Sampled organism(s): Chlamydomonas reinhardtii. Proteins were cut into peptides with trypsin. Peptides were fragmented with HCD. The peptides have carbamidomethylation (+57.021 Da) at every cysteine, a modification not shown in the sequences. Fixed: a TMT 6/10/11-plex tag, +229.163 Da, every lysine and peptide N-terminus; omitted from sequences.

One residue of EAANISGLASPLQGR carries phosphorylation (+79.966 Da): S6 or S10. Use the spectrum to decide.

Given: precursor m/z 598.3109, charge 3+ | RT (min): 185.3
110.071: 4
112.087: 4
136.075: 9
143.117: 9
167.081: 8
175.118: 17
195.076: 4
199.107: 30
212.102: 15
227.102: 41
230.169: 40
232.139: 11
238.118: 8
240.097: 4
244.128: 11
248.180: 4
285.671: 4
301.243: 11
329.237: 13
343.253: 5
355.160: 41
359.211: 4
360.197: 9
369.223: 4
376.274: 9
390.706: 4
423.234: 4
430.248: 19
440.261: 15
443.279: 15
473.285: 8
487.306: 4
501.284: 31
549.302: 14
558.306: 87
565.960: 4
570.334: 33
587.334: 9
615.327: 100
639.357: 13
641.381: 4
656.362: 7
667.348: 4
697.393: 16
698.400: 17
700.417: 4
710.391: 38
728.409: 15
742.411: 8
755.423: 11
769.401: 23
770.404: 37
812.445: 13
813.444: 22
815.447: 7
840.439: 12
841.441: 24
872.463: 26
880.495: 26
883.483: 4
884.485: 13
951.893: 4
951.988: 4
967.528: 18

The modification sits at S10, so the peptide is EAANISGLAS[Phospho]PLQGR. Ion(s) b6 at 815.447 and b7 at 872.463: match for S10, no match for S6.

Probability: 99%
Annotated peaks: 112.09 is R-NH3 immonium, 175.12 is y1, 230.17 is tag ion, 232.14 is y2, 285.67 is y5++, 359.21 is b1, 360.20 is y3, 430.25 is b2, 473.29 is y4, 501.28 is b3, 570.33 is y5, 587.33 is a4, 615.33 is b4, 639.36 is y6-H3PO4, 700.42 is a5, 728.41 is b5, 815.45 is b6, 872.46 is b7, 880.50 is y9-H3PO4, 967.53 is b8-H2O